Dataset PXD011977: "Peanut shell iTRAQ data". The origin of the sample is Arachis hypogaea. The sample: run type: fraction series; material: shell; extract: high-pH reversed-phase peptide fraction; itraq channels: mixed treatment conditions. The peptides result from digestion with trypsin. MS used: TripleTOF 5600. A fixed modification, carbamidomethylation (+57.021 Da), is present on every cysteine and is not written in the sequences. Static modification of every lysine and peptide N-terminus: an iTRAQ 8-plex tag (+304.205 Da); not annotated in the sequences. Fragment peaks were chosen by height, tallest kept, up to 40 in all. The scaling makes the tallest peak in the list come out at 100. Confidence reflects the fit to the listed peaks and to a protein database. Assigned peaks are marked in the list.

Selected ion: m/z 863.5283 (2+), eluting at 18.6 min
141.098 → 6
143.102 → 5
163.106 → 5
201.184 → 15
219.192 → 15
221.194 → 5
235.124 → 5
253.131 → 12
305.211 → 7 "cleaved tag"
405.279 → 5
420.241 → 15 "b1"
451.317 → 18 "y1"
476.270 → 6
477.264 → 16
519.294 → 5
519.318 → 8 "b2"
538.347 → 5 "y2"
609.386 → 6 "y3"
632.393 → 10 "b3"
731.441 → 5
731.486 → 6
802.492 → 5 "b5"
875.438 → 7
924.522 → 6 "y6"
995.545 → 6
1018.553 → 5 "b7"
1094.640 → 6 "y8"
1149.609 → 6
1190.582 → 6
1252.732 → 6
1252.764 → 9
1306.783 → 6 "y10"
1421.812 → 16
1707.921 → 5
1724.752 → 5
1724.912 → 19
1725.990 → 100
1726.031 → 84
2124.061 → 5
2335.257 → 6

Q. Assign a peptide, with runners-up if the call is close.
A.
1. DVLVATDVASK (prob. 0.99)

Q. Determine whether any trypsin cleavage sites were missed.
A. It has none.

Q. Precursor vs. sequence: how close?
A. Theoretical m/z = 863.5140, thus error = +16.6 ppm.